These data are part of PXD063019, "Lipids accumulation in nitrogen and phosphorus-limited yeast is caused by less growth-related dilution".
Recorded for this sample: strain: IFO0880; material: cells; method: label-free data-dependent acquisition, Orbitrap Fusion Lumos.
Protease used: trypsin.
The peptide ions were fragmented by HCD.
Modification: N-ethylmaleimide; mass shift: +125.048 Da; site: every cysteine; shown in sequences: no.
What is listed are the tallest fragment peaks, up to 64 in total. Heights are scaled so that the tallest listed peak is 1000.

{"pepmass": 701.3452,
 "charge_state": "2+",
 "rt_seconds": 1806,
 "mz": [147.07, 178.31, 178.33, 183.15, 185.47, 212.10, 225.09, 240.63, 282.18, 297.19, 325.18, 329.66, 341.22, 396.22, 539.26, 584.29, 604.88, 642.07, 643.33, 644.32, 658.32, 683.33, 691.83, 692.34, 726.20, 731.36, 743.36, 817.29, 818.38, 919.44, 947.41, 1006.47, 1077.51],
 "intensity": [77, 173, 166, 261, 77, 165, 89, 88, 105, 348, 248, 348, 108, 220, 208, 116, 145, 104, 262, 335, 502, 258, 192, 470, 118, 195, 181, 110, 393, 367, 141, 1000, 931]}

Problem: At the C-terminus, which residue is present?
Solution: That is arginine (R).

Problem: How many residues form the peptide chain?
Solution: Residues: 14.

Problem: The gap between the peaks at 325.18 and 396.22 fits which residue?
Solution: Difference 71.04, in line with alanine (A) (residue mass 71.04).

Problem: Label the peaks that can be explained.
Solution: 584.29 = y5, 731.36 = y6, 818.38 = y7, 919.44 = y8, 1006.47 = y9, 1077.51 = y10, 539.26 = y10^2+, 644.32 = y12^2+, 212.10 = b3, 325.18 = b4, 396.22 = b5, 297.19 = a4, 692.34 = p-H2O^2+, 282.18 = internal PIA

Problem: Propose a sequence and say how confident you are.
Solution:
1. GGPIASTSFNHTGR (0.99)

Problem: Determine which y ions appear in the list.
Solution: y5, y6, y7, y8, y9, y10 and y12.

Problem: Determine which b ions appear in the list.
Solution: b3, b4 and b5.

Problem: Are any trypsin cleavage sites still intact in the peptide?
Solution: None present.

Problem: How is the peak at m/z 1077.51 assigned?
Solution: m/z 1077.51 is y10: the last 10 residues (ASTSFNHTGR), charge 1+.